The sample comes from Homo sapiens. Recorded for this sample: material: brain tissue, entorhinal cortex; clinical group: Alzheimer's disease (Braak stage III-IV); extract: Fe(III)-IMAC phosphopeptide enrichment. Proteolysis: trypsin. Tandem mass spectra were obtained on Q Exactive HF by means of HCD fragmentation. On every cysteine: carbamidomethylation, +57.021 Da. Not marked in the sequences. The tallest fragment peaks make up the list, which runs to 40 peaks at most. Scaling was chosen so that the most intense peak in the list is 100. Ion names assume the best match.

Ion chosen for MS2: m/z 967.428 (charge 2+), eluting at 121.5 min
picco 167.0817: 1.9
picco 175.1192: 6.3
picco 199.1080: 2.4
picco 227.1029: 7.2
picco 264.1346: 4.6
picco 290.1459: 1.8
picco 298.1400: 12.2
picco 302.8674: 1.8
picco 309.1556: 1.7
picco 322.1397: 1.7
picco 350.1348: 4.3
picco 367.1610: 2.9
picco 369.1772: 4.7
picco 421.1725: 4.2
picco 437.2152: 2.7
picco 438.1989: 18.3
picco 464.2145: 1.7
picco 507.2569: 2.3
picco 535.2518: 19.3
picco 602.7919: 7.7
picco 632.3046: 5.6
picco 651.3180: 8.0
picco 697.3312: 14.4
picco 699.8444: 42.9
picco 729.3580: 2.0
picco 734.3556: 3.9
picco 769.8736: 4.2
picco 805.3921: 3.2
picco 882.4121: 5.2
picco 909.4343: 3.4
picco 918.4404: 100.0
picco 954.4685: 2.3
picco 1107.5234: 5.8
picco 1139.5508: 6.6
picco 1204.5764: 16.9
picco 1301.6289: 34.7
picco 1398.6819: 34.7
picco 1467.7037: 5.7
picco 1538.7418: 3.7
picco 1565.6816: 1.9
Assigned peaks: y1 175.1192, y2 290.1459, y3 437.2152, y5 697.3312, y7 882.4121, y9 1107.5234, y10 1204.5764, y10^2+ 602.7919, y11 1301.6289, y11^2+ 651.3180, y12 1398.6819, y12^2+ 699.8444, y13 1565.6816, b2 227.1029, b3 298.1400, b4 369.1772, y13-H3PO4 1467.7037, y13-H3PO4^2+ 734.3556, y14-H3PO4 1538.7418, y14-H3PO4^2+ 769.8736, y15-H3PO4^2+ 805.3921, b5-H3PO4 438.1989, b6-H3PO4 535.2518, b7-H3PO4 632.3046, b8-H3PO4 729.3580, b10-H3PO4 954.4685, b12-H3PO4 1139.5508, a2 199.1080, p-H3PO4^2+ 918.4404
Candidates, best first: {"PEAAS(+79.97)PPPPQGQPYFDR": "very high, 99%"}
PTMs: phosphorylation on S5; Intensity explained: 93%